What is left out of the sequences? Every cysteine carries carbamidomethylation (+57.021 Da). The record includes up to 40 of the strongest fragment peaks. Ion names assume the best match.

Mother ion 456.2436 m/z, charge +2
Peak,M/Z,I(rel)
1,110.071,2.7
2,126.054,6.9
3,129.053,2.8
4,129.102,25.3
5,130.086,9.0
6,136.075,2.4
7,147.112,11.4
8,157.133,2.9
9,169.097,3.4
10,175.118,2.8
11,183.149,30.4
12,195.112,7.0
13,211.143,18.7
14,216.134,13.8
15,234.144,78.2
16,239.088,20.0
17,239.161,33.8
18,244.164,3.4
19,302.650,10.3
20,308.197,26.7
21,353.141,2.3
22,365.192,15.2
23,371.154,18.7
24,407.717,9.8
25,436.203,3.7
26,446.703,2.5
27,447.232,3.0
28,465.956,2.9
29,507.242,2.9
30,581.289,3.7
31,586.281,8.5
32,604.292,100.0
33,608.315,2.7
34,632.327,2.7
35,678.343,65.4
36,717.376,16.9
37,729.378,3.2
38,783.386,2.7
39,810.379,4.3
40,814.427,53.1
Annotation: y6 (604.292) | y2 (234.144) | b7 (678.343) | y8 (814.427) | int. PL-CO (183.149) | b3 (308.197) | y1-H2O (129.102) | int. PL (211.143) | int. PASD (371.154) | y7 (717.376) | y2-H2O (216.134) | y1 (147.112) | y6²⁺ (302.650) | y8²⁺ (407.717) | y1-NH3 (130.086) | y6-H2O (586.281) | b2 (195.112) | int. PLPASD (581.289) | y4 (436.203) | int. PA (169.097) | y5 (507.242)
Assignment: PPLPASDSK - confident
Modified residues: none
Chemical formula: C40H66N10O14
Theoretical neutral mass: 910.4760 Da
Bond coverage: 7 of 8
Protein: Mediator of RNA polymerase II transcription subunit 14 (MED14, O60244)
Residues: 376-384
Species: Homo sapiens
Neutral mass: 910.473 Da

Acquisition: The sample was sourced from Homo sapiens. Dissociation method: HCD.